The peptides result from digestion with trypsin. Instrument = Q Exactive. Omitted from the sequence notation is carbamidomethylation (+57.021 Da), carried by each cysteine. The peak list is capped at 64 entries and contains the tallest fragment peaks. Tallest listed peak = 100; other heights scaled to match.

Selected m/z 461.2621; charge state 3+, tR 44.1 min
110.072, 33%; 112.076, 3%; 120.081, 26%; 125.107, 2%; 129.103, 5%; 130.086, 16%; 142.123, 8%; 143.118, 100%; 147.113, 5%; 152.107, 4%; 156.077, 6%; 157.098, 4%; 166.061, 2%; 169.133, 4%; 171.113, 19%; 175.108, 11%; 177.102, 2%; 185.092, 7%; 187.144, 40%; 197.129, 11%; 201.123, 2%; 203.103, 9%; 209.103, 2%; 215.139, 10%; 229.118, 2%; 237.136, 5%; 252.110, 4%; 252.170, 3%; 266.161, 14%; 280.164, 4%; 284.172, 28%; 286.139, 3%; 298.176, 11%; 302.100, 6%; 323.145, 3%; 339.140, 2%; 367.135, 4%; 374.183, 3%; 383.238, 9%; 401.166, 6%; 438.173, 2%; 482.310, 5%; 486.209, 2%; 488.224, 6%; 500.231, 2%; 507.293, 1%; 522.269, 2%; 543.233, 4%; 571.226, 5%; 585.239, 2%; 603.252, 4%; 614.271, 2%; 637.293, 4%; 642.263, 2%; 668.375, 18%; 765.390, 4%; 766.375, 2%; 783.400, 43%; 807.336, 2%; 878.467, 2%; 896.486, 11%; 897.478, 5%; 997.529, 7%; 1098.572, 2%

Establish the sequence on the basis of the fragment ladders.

In neutral form, the 3+ precursor at m/z 461.2621 has a mass of 1380.764 Da.

y ladder, starting at 19.018 for water plus a proton, read from the C-terminus:
y1 147.113: +128.095 = K
y2 284.172: +137.059 = H
y3 383.238: +99.066 = V
y4 482.310: +99.072 = V
y(n) 668.375: +186.065 = a gap consistent with W, or A + D, or E + G
y(n) 783.400: +115.025 = D
y(n) 896.486: +113.086 = L/I
y(n) 997.529: +101.043 = T
y(n) 1098.572: +101.043 = T
From the last y ion to the intact peptide (MH+): 283.20 = an unread stretch

From these steps alone: [gap 283.20]TTLD[gap 186.065]VVHK. L = Leu or Ile.

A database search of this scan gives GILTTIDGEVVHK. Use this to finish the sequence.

The gap of 283.20 is GIL, calculated 283.190.
The gap of 186.065 is GE, calculated 186.064.
Total: 1380.761 Da calculated, 1380.764 Da from the precursor.

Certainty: firm
Annotated peaks: immonium H 110.072 | y1-H2O 129.103 | y1-NH3 130.086 | a2 143.118 | y1 147.113 | b2 171.113 | internal TT-CO 175.108 | internal TT-H2O 185.092 | internal LT-CO 187.144 | internal LT-H2O 197.129 | internal ID-CO 201.123 | internal TT 203.103 | internal LT 215.139 | internal ID 229.118 | internal VH 237.136 | y2-H2O 266.161 | y2 284.172 | internal IDG 286.139 | internal DGE 302.100 | y3 383.238 | internal DGEV 401.166 | y4 482.310 | y6 668.375 | y7-H2O 765.390 | y7-NH3 766.375 | y7 783.400 | y8-H2O 878.467 | y8 896.486 | y9 997.529 | y10 1098.572